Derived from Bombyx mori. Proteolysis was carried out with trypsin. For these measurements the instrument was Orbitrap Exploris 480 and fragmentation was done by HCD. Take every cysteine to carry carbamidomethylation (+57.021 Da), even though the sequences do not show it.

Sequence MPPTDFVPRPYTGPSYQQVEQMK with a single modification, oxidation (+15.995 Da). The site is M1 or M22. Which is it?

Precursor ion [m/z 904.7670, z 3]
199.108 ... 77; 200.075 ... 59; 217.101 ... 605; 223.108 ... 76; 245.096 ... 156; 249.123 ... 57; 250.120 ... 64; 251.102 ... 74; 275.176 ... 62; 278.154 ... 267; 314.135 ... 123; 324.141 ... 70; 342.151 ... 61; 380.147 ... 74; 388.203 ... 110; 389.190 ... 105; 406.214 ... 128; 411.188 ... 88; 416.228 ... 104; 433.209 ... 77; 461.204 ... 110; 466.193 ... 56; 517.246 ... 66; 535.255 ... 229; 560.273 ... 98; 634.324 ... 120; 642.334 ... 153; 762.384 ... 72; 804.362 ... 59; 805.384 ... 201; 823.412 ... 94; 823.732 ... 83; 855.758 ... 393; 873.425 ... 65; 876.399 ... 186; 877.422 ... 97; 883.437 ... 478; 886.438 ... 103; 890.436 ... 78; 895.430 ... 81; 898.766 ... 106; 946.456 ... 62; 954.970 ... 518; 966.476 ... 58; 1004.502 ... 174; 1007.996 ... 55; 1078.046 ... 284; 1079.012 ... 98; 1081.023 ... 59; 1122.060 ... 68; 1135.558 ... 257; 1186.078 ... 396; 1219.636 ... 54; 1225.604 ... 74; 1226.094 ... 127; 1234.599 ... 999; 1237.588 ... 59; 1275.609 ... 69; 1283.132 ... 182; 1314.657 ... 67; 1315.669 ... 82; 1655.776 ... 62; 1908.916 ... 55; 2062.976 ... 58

The modified residue is M1: M[+15.9949]PPTDFVPRPYTGPSYQQVEQMK. Putting the modification on M1 matches y16++ at 954.970, y20++ at 1186.078 and y21++ at 1234.599; putting it on M22 does not.

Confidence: almost certain
Peak annotations:
- int PT, 199.108
- a2, 217.101
- int SY-CO, 223.108
- b2, 245.096
- int SY, 251.102
- y2, 278.154
- int PTD, 314.135
- b3-H2O, 324.141
- b3, 342.151
- y3-H2O, 388.203
- y3-NH3, 389.190
- y3, 406.214
- int PPTD, 411.188
- int PTDF, 461.204
- y4-H2O, 517.246
- y4, 535.255
- int PTDFV, 560.273
- y5, 634.324
- y6, 762.384
- b7, 804.362
- y22+++, 855.758
- y7-NH3, 873.425
- prec-CH4SO+++, 883.437
- y7, 890.436
- prec-H2O+++, 898.766
- y16-NH3++, 946.456
- y16++, 954.970
- y17++, 1004.502
- y18++, 1078.046
- b19-NH3++, 1081.023
- y19++, 1135.558
- y20++, 1186.078
- y21-H2O++, 1225.604
- y21-NH3++, 1226.094
- y21++, 1234.599
- y10, 1237.588
- y22++, 1283.132
- y14, 1655.776
- y16, 1908.916